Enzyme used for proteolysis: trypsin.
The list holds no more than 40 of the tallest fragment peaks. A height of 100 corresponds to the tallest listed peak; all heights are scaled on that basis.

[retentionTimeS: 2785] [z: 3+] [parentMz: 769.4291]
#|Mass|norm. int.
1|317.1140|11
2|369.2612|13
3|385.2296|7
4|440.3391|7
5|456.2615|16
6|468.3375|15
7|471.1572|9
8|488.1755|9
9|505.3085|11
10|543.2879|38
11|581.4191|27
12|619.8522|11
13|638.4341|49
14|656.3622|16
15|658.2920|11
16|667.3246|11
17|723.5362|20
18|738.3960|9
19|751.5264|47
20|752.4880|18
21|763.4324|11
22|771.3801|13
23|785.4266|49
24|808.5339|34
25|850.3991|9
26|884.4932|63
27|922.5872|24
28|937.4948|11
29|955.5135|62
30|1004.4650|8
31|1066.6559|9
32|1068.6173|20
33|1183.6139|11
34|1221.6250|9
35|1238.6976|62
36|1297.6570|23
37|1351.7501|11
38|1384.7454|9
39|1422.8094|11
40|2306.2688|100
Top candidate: RVIVIGIGNSGGDLAVEISHTAK (firm)
Calculated mass: 2305.2754 Da | Error: -4.3 ppm
Marked peaks: 317.1140 is int(SGGD); 369.2612 is b3; 440.3391 is a4; 456.2615 is y4; 468.3375 is b4; 505.3085 is b10^2; 543.2879 is y5; 581.4191 is b5; 619.8522 is b13^2; 638.4341 is b6; 656.3622 is y6; 723.5362 is a7; 751.5264 is b7; 763.4324 is prec-18^3; 785.4266 is y7; 808.5339 is b8; 884.4932 is y8; 922.5872 is b9; 937.4948 is y9-18; 955.5135 is y9; 1066.6559 is b11; 1068.6173 is y10; 1183.6139 is y11; 1221.6250 is b13-17; 1238.6976 is b13; 1297.6570 is y13; 1351.7501 is b14; 1384.7454 is y14; 1422.8094 is b15; 2306.2688 is prec